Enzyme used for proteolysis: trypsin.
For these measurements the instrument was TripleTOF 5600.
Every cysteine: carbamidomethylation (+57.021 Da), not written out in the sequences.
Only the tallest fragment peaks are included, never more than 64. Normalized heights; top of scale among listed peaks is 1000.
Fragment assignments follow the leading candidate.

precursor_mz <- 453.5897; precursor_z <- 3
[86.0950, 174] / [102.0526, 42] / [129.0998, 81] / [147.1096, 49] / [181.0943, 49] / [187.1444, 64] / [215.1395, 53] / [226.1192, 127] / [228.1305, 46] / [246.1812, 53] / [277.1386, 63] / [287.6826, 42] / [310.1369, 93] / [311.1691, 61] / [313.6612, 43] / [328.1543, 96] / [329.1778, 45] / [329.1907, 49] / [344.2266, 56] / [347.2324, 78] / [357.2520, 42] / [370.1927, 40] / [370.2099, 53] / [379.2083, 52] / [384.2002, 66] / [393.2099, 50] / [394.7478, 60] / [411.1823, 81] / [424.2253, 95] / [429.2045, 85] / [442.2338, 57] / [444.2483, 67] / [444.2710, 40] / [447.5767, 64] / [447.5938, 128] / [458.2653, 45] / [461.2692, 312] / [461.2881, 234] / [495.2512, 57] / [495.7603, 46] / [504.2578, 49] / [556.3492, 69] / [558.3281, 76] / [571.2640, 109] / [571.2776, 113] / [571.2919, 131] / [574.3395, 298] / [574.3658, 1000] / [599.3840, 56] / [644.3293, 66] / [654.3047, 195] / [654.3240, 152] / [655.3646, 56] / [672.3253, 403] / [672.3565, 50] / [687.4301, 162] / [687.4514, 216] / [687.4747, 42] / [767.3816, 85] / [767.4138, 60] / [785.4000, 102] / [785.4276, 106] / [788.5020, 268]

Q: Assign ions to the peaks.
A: y2+ +VK = 246.18, y3+ +T = 347.23, y4+ +N = 461.27, y5+ +L = 574.37, y5++ = 287.68, y6+ +L = 687.43, y6++ = 344.23, y7+ +T = 788.50, y7++ = 394.75, y10++ +PTE = 558.33, b4+ = 442.23, b5+ +E = 571.28, b6+ +T = 672.33, b7+ +L = 785.40, b7++ = 393.21, y4-NH3+ = 444.25, y5-H2O+ = 556.35, b2-H2O+ = 226.12, b4-H2O+ = 424.23, b5-H2O++ = 277.14, b6-H2O+ = 654.30, b6-NH3++ = 328.15, b7-H2O+ = 767.38, b7-H2O++ = 384.20, a6+ = 644.33, parent-H2O+++ = 447.59, TL-CO internal = 187.14, TL internal = 215.14, PTET internal = 429.20, L/I immonium = 86.10

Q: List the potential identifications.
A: DKPTETLLNTVK (99%)